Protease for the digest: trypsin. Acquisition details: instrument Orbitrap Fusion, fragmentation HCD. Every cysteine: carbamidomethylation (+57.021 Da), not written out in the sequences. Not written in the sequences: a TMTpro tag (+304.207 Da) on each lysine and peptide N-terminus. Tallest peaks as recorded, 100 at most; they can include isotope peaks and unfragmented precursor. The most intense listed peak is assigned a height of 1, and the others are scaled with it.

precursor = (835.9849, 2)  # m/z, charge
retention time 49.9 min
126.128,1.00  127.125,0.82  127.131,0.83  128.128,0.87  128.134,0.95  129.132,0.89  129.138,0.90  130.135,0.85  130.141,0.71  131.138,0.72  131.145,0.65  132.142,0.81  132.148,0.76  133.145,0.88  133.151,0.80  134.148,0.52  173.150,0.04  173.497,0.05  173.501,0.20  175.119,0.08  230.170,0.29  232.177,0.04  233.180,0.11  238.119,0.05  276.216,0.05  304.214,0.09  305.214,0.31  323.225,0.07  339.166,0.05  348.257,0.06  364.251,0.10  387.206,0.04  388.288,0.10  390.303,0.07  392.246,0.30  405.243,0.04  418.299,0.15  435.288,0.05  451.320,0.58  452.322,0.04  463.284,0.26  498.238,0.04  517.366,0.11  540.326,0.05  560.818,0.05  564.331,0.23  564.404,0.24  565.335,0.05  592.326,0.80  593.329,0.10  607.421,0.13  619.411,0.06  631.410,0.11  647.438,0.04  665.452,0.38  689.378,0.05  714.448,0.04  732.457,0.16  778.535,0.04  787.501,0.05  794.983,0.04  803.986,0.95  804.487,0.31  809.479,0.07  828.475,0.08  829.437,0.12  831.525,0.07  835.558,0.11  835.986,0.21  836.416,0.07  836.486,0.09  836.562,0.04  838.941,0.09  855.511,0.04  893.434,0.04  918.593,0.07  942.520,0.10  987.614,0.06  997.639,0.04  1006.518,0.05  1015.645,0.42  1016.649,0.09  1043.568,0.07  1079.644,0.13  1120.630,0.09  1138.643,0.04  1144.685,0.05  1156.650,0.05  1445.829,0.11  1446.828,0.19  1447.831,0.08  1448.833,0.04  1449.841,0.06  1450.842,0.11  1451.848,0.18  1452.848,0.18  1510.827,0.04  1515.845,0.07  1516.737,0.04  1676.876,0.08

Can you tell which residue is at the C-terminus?
Lysine, i.e. K.

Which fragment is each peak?
  451.32 y(1)
  564.40 y(2)
  665.45 y(3)
  778.54 y(4)
  1079.64 y(7)
  540.33 y(7)^2
  392.25 b(1)
  463.28 b(2)
  592.33 b(3)
  689.38 b(4)
  893.43 b(6)
  1006.52 b(7)
  647.44 y(3)-H2O
  918.59 y(6)-CH4SO
  1015.65 y(7)-CH4SO
  1144.69 y(8)-CH4SO
  829.44 b(6)-CH4SO
  942.52 b(7)-CH4SO
  1043.57 b(8)-CH4SO
  1156.65 b(9)-CH4SO
  364.25 a(1)
  435.29 a(2)
  564.33 a(3)
  803.99 p-CH4SO^2
  835.99 p^2
  305.21 whole tag
  126.13 reporter
  127.13 reporter
  127.13 reporter
  128.13 reporter
  128.13 reporter
  129.13 reporter
  129.14 reporter
  130.14 reporter
  130.14 reporter
  131.14 reporter
  131.15 reporter
  132.14 reporter
  132.15 reporter
  133.15 reporter
  133.15 reporter
  134.15 reporter
  452.32 y(1)+i
  565.34 a(3)+i
  593.33 b(3)+i
  804.49 p-CH4SO^2+i
  836.49 p^2+i
  1016.65 y(7)-CH4SO+i

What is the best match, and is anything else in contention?
SAEPM(+15.99)GITLK, 0.99
Apparently also in the isolation window: LVNTVPSATAEPVDSDKR (3+), giving y(1) 175.12, b(2) 517.37, y(2) 607.42, b(3) 631.41, b(4) 732.46, y(4) 809.48, b(5) 831.53, y(7) 1120.63, y(13) 1676.88